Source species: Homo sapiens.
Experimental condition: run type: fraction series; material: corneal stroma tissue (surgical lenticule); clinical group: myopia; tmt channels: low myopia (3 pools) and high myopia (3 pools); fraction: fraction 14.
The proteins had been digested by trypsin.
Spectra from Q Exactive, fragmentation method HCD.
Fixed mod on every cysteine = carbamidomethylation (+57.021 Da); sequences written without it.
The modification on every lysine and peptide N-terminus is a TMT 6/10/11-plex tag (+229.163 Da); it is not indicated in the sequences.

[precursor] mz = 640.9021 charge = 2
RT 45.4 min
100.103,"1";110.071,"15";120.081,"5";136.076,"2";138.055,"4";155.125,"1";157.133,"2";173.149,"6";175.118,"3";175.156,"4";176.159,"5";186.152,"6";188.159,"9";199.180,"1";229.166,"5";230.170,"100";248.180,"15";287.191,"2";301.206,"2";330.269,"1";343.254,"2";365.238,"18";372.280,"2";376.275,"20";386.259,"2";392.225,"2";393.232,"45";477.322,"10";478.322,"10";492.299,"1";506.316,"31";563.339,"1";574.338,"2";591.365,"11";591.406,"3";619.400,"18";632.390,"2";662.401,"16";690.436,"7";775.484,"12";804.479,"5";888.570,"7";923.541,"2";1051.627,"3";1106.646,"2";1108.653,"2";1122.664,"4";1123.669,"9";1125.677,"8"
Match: YLLANTK
Match confidence: 0.99
PTMs: only the fixed ones | Explained intensity: 72% | Source protein: MAM domain-containing protein 2 (MAMDC2, Q7Z304) | Residues: 382-388 | Organism: Homo sapiens | Neutral mass: 1279.790 Da | Specificity: one end was not made by the enzyme | Order not fixed by the main ion series: none
Annotated peaks:
376.275,y1 +K
477.322,y2 +T
591.365,y3 +N
662.401,y4 +A
775.484,y5 +L
888.570,y6 +L
393.232,b1 +Y
506.316,b2 +L
619.400,b3 +L
690.436,b4 +A
804.479,b5 +N
574.338,y3-NH3
365.238,a1
478.322,a2
591.406,a3
632.390,parent-NH3++
136.076,immonium Y
230.170,tag ion